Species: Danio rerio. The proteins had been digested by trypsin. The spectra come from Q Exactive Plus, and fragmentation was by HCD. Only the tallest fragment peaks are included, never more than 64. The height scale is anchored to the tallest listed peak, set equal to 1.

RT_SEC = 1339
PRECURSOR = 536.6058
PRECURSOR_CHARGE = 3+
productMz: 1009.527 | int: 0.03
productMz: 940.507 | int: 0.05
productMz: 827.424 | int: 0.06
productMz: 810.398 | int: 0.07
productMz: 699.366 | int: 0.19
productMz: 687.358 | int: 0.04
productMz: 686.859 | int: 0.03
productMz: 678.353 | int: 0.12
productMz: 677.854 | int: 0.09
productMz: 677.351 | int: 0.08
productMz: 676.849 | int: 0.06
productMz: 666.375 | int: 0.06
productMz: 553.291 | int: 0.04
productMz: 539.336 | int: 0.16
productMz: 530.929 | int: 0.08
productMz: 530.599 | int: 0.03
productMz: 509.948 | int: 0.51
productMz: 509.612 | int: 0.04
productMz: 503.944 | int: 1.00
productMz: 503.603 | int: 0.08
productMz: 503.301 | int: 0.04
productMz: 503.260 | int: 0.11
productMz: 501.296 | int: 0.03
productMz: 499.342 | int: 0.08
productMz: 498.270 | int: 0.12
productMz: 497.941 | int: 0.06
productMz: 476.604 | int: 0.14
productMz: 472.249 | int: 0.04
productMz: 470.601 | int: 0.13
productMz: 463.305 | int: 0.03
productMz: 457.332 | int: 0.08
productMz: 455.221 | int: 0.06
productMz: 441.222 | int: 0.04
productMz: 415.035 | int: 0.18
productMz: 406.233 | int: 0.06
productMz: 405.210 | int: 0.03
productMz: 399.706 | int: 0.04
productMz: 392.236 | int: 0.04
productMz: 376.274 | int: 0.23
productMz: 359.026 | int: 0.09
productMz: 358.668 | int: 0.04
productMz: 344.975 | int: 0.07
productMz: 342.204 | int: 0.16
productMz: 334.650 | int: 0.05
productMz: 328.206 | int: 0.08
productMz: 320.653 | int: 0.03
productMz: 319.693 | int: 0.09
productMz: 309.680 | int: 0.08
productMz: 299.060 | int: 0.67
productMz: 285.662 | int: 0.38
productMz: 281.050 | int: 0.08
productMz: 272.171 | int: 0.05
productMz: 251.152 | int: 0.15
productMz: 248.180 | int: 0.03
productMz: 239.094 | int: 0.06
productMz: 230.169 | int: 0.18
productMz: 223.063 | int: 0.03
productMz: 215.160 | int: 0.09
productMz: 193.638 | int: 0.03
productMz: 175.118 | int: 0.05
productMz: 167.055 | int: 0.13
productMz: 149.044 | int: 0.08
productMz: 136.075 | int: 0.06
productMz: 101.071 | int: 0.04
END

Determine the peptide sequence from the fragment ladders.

The neutral mass calculated from the precursor m/z 536.6058 and charge 3+ is 1606.796 Da.

y ions, from the C-terminus, starting at water plus a proton (19.018):
y1 376.274: +357.256 = K(+229.16)
y2 539.336: +163.062 = Y
y3 699.366: +160.030 = C(+57.02)
y4 827.424: +128.058 = Q
y5 940.507: +113.083 = L/I
Difference between MH+ and the last y ion: 667.30 = residues left unassigned

These singly charged ions give only part of the sequence: [667.30 Da]LQC(cam)YK(tmt). L = Leu or Ile.

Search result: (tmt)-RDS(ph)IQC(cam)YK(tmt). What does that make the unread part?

(tmt)-RDS(ph) weighs 667.289, for the gap of 667.30.
Total: 1606.794 Da calculated, 1606.796 Da from the precursor.

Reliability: secure, 99%
Assigned peaks: Imm-Q (101.071); Imm-Y (136.075); b1^2 (193.638); cleaved tag (230.169); b2^2 (251.152); b3-H3PO4^2 (285.662); b3^2 (334.650); b4-H3PO4^2 (342.204); y1 (376.274); b5-H3PO4^2 (406.233); b5^2 (455.221); b2 (501.296); parent-H3PO4^3 (503.944); parent-H2O^3 (530.599); parent-NH3^3 (530.929); y2 (539.336); y3 (699.366); y4-NH3 (810.398); y4 (827.424); y5 (940.507); y6-H3PO4 (1009.527)